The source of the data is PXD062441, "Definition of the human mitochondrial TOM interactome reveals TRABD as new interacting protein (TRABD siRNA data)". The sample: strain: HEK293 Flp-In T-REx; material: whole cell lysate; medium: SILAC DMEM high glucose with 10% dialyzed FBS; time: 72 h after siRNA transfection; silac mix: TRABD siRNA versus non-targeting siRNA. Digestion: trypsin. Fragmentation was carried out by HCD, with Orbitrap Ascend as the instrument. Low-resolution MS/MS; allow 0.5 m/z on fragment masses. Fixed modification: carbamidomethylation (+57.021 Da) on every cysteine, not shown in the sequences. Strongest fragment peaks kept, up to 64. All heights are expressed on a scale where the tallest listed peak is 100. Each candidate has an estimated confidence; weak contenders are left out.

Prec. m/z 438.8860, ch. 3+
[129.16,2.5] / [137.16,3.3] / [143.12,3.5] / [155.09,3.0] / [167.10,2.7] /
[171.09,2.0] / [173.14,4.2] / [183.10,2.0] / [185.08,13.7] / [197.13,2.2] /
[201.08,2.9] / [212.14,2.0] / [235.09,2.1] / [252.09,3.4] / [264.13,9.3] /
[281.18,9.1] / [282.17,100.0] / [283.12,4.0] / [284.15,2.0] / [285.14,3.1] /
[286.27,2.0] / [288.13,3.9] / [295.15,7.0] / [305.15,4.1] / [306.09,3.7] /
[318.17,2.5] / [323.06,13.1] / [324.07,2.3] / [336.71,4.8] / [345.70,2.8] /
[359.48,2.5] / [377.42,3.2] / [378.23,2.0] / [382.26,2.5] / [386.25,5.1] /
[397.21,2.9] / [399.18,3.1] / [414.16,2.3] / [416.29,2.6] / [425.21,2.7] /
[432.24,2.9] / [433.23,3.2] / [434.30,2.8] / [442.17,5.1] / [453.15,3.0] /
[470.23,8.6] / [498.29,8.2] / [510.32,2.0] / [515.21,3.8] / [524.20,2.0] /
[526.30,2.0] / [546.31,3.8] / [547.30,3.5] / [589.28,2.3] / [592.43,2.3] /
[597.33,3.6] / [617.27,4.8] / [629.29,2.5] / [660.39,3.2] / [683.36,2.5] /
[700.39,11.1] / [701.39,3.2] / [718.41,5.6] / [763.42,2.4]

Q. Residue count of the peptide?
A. The peptide is 11 residues long.

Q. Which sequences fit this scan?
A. ANHFFTVTDPR[Label:13C(6)15N(4)] 99%

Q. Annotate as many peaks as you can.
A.
185.08 y1 +R[Label:13C(6)15N(4)]
282.17 y2 +P
397.21 y3 +D
498.29 y4 +T
597.33 y5 +V
323.06 b3 +ANH
470.23 b4 +F
617.27 b5 +F
718.41 b6 +T
167.10 y1-H2O
264.13 y2-H2O
305.15 b3-H2O
453.15 b4-NH3
700.39 b6-H2O
295.15 a3
701.39 b6-H2O M+1

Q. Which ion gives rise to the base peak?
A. m/z 282.17 is assigned as y2, that is, the last 2 residues (PR), charge 1+.

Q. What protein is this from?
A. Sideroflexin-1 (SFXN1, Q9H9B4), residues 25 to 35.

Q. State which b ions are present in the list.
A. b3, b4, b5 and b6.

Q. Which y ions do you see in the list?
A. y1, y2, y3, y4 and y5.